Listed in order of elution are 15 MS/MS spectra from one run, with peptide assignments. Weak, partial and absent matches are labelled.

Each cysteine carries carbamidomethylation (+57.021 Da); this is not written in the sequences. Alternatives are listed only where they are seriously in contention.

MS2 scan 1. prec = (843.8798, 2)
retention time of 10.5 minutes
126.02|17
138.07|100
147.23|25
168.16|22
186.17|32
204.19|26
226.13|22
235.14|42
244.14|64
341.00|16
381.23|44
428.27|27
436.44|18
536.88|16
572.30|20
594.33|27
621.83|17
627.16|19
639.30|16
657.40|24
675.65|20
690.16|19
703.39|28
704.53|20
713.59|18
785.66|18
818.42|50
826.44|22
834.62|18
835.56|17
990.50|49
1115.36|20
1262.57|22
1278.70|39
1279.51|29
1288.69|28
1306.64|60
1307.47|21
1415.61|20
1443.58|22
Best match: RASEQMDGDNTTHPK (near certain, 99%)
Modified residues: none
Theoretical neutral mass: 1685.7427 Da
Source protein: G patch domain-containing protein 8 (GPATCH8, Q9UKJ3)
Residues: 415-429
Protein's organism: Homo sapiens
Interpreted peaks:
147.23: y1
226.13: y2-H2O
244.14: y2
381.23: y3
572.30: b5
703.39: b6
818.42: b7
990.50: b9
1306.64: b12
1307.47: b12 isotope
1415.61: a13
1443.58: b13

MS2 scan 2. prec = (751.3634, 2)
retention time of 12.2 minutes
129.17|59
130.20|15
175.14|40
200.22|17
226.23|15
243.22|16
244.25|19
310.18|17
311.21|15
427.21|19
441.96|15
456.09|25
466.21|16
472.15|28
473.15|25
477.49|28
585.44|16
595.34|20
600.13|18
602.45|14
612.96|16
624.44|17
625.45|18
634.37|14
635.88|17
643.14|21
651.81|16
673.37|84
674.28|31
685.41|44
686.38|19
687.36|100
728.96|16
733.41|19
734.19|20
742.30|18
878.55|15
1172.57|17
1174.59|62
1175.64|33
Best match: no peptide assigned

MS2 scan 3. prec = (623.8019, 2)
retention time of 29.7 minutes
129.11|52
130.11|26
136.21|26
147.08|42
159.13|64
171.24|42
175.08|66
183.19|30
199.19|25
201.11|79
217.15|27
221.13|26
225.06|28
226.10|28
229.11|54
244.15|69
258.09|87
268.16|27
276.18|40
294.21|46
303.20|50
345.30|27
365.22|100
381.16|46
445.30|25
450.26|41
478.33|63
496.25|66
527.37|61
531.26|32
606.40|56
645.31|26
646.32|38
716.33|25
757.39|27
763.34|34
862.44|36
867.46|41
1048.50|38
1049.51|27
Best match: EVMLQN(deam)GETPK (near certain, 98%)
Modified residues: deamidation on N6
Theoretical neutral mass: 1245.5911 Da
Source protein: Chromodomain-helicase-DNA-binding protein 4 (CHD4, Q14839)
Residues: 1671-1681
Protein's organism: Homo sapiens
Interpreted peaks:
129.11: y1-H2O
147.08: y1
201.11: a2
226.10: y2-H2O
229.11: b2
244.15: y2
345.30: y3
445.30: a4
531.26: y5
646.32: y6
716.33: b6
757.39: y7-NH3

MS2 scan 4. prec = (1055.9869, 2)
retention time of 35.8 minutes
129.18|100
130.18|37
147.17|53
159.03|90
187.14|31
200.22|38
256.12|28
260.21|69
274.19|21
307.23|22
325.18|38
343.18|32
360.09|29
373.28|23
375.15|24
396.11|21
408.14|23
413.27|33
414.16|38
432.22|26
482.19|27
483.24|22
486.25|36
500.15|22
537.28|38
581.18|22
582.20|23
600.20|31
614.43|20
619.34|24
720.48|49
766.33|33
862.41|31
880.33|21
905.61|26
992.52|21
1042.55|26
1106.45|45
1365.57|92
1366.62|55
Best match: SVSN(deam)GTAKPATSENFDEDLK (very likely, 90%)
Modified residues: deamidation on N4
Theoretical neutral mass: 2109.9702 Da
Source protein: Transmembrane protein 87B (TMEM87B, Q96K49)
Residues: 494-513
Protein's organism: Homo sapiens
Interpreted peaks:
129.18: y1-H2O
147.17: y1
159.03: a2
187.14: b2
256.12: b3-H2O
260.21: y2
274.19: b3
375.15: y3
486.25: y4-H2O
600.20: b7-H2O
619.34: y5
766.33: y6
862.41: y16++ or y7-H2O
880.33: y7
992.52: y8-NH3
1365.57: y12
1366.62: y12 isotope

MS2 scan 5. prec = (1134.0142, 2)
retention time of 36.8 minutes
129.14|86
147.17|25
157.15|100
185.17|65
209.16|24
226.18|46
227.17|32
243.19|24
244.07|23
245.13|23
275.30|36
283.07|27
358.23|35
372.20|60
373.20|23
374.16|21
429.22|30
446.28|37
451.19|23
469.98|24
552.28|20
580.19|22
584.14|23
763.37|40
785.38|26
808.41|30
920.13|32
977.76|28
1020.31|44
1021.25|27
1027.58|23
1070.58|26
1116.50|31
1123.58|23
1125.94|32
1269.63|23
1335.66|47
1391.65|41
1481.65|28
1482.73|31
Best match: AIEDEGGNPDEIEITSEGNKK and a sodium ion in place of a proton (+21.982 Da), position not fixed by the fragments (very likely, 90%)
Source protein: Scaffold attachment factor B1 (SAFB, Q15424)
Residues: 64-84
Protein's organism: Homo sapiens
Interpreted peaks:
129.14: y1-H2O
147.17: y1
157.15: a2
185.17: b2
275.30: y2
429.22: b4
446.28: y4
552.28: a5
580.19: b5
763.37: y7
808.41: b8
920.13: y17++
977.76: y18++
1020.31: b10
1021.25: b10 isotope
1125.94: prec-NH3++
1391.65: b13

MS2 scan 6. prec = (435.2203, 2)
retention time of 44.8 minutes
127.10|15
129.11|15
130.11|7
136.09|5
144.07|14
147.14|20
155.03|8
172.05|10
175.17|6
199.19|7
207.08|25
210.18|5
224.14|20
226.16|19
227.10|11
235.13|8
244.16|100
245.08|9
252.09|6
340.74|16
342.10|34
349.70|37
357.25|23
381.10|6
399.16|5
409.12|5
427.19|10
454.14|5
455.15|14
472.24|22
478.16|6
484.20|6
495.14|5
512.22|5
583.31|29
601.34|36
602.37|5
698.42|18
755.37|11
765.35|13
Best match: NGPEDLPK (near certain, 99%)
Modified residues: none
Theoretical neutral mass: 868.4290 Da
Source protein: Thioredoxin reductase 1, cytoplasmic (TXNRD1, Q16881)
Residues: 152-159
Protein's organism: Homo sapiens
Interpreted peaks:
129.11: y1-H2O
144.07: a2
147.14: y1
155.03: b2-NH3
172.05: b2
226.16: y2-H2O
244.16: y2
252.09: b3-NH3
349.70: y6++
357.25: y3
381.10: b4-NH3
472.24: y4
495.14: b5-H2O
583.31: y5-H2O
601.34: y5
602.37: y5 isotope
698.42: y6
755.37: y7

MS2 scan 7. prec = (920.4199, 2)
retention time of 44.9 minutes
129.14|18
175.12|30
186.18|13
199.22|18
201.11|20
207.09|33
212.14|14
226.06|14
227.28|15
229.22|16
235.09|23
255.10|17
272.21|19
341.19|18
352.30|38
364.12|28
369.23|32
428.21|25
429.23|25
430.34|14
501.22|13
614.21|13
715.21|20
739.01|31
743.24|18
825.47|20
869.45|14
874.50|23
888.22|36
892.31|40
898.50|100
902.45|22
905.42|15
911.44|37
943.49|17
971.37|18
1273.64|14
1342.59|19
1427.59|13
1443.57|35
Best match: SFEVEEVETPNSTPPR plus a sodium ion in place of a proton (+21.982 Da), site not determined (very likely, 90%)
Source protein: Septin-9 (SEPTIN9, Q9UHD8)
Residues: 30-45
Protein's organism: Homo sapiens
Interpreted peaks:
175.12: y1
207.09: a2
235.09: b2
255.10: y2-NH3
272.21: y2
364.12: b3
369.23: y3
614.21: b5
715.21: a6
739.01: y13++
743.24: b6
869.45: y8
911.44: prec-H2O++
971.37: b8
1342.59: a12
1443.57: a13

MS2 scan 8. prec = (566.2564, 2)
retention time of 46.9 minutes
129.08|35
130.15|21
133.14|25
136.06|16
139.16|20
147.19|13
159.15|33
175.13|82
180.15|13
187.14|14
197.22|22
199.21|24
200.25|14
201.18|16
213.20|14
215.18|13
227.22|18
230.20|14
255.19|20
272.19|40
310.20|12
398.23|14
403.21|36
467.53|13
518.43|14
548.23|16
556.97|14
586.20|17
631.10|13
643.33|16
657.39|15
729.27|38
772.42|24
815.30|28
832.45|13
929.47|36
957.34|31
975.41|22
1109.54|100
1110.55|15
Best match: WIYEDVER, carrying a sodium ion in place of a proton (+21.982 Da) at an undetermined site (very likely, 90%)
Source protein: Calumenin (CALU, O43852)
Residues: 104-111
Protein's organism: Homo sapiens
Interpreted peaks:
136.06: Imm-Y
175.13: y1
272.19: a2
403.21: y3
518.43: y4
586.20: a4
729.27: b5
815.30: y6-NH3
832.45: y6
957.34: b7

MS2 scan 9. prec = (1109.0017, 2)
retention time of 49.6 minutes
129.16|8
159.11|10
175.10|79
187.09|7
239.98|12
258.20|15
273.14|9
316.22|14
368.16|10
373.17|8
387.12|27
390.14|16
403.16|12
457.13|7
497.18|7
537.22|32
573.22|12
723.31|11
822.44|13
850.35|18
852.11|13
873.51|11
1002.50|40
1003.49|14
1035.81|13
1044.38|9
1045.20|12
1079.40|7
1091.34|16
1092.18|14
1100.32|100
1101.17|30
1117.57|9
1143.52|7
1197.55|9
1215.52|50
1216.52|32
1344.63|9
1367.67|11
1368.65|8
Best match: EQQEAIEHIDEVQNEIDR + a sodium ion in place of a proton (+21.982 Da) (site open) (very likely, 90%)
Interpreted peaks:
175.10: y1
239.98: b2-H2O
258.20: b2
273.14: y2-NH3
368.16: b3-H2O
403.16: y3
537.22: b4
822.44: a7
850.35: b7
873.51: y7
1002.50: y8
1003.49: y8 isotope
1044.38: y17++
1100.32: prec-H2O++
1117.57: y9
1197.55: b10-H2O
1215.52: b10
1216.52: b10 isotope
1344.63: b11
1367.67: y11
1368.65: y11 isotope

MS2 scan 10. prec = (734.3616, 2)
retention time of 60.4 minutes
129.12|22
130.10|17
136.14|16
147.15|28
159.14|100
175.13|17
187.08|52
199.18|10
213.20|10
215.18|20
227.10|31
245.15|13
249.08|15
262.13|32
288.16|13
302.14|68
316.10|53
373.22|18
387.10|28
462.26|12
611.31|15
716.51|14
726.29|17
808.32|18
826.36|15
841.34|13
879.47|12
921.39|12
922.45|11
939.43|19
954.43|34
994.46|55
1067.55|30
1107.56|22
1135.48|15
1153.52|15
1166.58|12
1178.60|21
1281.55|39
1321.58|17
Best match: SVDVILDDDLVDK plus a sodium ion in place of a proton (+21.982 Da), site not determined (very likely, 90%)
Source protein: DNA replication licensing factor MCM3 (MCM3, P25205)
Residues: 216-228
Protein's organism: Homo sapiens
Interpreted peaks:
129.12: y1-H2O
147.15: y1
159.14: a2
187.08: b2
245.15: y2-NH3
262.13: y2
302.14: b3
373.22: a4
841.34: y7
879.47: b8
954.43: y8
994.46: b9
1067.55: y9
1107.56: b10
1166.58: y10
1178.60: a11
1281.55: y11
1321.58: b12

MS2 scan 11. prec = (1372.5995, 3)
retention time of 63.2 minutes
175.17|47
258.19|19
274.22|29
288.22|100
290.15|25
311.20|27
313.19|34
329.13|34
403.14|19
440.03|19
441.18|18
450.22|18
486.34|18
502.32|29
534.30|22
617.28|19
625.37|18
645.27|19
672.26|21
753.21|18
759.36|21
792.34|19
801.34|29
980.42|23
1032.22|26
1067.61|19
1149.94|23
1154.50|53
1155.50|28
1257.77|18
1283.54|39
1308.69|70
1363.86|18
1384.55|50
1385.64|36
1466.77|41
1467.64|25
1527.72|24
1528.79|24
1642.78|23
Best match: EQAINSSENIMDINEEPGTTEGEEITESSSTEEMEVR picked at isotope +1 (likely, 80%)
Interpreted peaks:
175.17: y1
258.19: b2
274.22: y2
311.20: b3-H2O
329.13: b3
403.14: y3
534.30: y4
625.37: b6-H2O
645.27: y5-H2O
792.34: y6
980.42: y8
1067.61: y9
1149.94: y21++
1154.50: y10
1155.50: y10 isotope
1283.54: y11
1384.55: y12
1385.64: y12 isotope

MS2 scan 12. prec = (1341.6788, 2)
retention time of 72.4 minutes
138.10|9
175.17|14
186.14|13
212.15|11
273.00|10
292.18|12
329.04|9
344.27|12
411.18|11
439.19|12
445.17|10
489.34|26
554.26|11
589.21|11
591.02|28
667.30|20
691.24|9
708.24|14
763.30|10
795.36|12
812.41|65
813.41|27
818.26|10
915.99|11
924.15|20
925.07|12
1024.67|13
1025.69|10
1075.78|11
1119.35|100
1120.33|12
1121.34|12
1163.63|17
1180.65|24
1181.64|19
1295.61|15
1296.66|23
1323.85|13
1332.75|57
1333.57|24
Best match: NASGDSGFVPNNILDIVRPPESGLGR picked at isotope +1 (likely, 75%); else NASGDSGFVPNN(deam)ILDIVRPPESGLGR (long shot, 10%); else NASGDSGFVPN(deam)NILDIVRPPESGLGR (long shot, 5%)
Deamidation and a 13C precursor both add about 1 Da.
Source protein: Epidermal growth factor receptor kinase substrate 8 (EPS8, Q12929)
Residues: 572-597
Protein's organism: Homo sapiens
Interpreted peaks under the best match:
175.17: y1
186.14: b2
273.00: b3
445.17: b5
489.34: y5
589.21: b7
708.24: a8
795.36: y8-NH3
812.41: y8
813.41: y8 isotope
818.26: b9-NH3
924.15: y17++
1075.78: y20++
1119.35: y21++
1163.63: y11-NH3
1180.65: y11
1181.64: y11 isotope
1295.61: y12

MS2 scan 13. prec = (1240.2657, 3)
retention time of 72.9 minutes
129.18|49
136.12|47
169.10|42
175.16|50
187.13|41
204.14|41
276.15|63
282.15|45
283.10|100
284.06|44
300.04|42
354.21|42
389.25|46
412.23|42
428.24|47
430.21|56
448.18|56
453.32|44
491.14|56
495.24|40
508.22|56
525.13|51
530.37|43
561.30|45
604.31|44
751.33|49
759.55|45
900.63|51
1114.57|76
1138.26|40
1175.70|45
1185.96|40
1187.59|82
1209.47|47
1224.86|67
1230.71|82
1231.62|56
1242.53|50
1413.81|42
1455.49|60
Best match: VGEPGQAGNPALVSAYGTGLEGGTTGIQSEFFINTTR, carrying a sodium ion in place of a proton (+21.982 Da) at an undetermined site (toss-up, 40%)
Interpreted peaks:
129.18: a2
136.12: Imm-Y
175.16: y1
276.15: y2
491.14: y4
604.31: y5
751.33: y6
1114.57: y9
1185.96: y22++
1242.53: y10
1455.49: y28++

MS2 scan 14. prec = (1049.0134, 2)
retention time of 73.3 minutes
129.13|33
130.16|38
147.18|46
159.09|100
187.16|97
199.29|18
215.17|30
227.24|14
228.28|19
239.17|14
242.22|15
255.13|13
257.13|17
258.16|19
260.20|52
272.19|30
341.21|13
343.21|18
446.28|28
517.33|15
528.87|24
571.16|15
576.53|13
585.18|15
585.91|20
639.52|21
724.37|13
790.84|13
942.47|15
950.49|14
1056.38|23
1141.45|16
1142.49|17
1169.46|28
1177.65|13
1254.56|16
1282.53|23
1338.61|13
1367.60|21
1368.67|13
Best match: TIQQCCENILLNAAWLK + a sodium ion in place of a proton (+21.982 Da) (site open) (very likely, 90%)
Source protein: Puromycin-sensitive aminopeptidase (NPEPPS, P55786)
Residues: 883-899
Protein's organism: Homo sapiens
Interpreted peaks:
129.13: y1-H2O
130.16: y1-NH3
147.18: y1
159.09: Imm-W
187.16: a2
215.17: b2
242.22: y2-H2O
260.20: y2
343.21: b3
446.28: y3
517.33: y4
1056.38: b8
1141.45: a9
1169.46: b9
1254.56: a10
1282.53: b10
1367.60: a11

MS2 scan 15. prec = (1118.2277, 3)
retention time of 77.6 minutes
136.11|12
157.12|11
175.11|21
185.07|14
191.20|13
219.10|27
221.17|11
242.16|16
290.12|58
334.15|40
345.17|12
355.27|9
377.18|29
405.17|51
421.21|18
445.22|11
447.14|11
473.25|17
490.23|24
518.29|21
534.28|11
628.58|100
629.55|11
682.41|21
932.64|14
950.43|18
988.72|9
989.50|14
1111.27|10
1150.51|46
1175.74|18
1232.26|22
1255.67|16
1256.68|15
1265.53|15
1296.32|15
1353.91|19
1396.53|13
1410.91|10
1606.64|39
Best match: AFAMIIDKLEEDISSSMTN(deam)STAASRPPVTLR (toss-up, 40%)
Interpreted peaks:
157.12: y1-H2O
175.11: y1
191.20: a2
219.10: b2
290.12: b3
421.21: b4
534.28: b5
628.58: y12++
682.41: y6
932.64: y18++ or b17-H2O++
989.50: y19++
1111.27: y21++
1175.74: y22++
1232.26: y23++
1255.67: y12
1256.68: y12 isotope
1296.32: y24++
1353.91: y25++

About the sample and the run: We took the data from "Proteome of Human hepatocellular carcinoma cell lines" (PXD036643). Sample species: Homo sapiens. Proteomic profiling of nine commonly used hepatocellular carcinoma cell lines, with each cell line's digest fractionated by high-pH reversed-phase chromatography into six fractions and analysed by data-dependent LC-MS/MS. The aim is a proteome overview of the cell lines and a spectral library for DIA quantification. The runs here are the six fractions of one replicate of the HCCLM3 cell line. Conditions of this sample: run type: fraction series; strain: HCCLM3; material: cultured cells; health: hepatocellular carcinoma; medium: DMEM with 10% fetal bovine serum; extract: whole-cell lysate tryptic peptides, high-pH reversed-phase fractionated; fraction: 1. For digestion, trypsin was used. Precursors were fragmented using HCD; instrument: Q Exactive HF. Fragment tolerance: 0.5 m/z.